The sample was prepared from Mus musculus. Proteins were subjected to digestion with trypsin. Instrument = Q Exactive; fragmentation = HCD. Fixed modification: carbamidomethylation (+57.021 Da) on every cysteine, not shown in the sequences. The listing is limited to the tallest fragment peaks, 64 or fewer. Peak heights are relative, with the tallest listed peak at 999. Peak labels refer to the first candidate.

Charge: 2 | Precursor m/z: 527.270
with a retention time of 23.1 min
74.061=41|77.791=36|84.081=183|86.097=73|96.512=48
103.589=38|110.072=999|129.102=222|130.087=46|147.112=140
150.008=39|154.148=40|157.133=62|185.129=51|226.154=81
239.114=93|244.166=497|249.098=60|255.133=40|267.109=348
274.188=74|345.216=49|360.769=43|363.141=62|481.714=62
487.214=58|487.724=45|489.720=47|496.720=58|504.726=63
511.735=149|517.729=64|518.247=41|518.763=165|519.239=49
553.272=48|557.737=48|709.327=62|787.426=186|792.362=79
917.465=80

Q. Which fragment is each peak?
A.
147.112: y_1
244.166: y_2
345.216: y_3
787.426: y_7
267.109: b_2
709.327: b_6
129.102: y_1-H2O
130.087: y_1-NH3
226.154: y_2-H2O
249.098: b_2-H2O
363.141: b_3-H2O
792.362: b_7-H2O
239.114: a_2
518.763: prec-NH3++
74.061: imm(T)
84.081: imm(K-NH3)
110.072: imm(H)

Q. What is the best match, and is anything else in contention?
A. HENTVQTPK
ID confidence: 99%
Competing matches: nothing close

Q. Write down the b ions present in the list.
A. b2 and b6.

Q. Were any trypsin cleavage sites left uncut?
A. Missed cleavages: none.

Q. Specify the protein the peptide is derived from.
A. Proliferation marker protein Ki-67 (Mki67, E9PVX6), residues 777 to 785.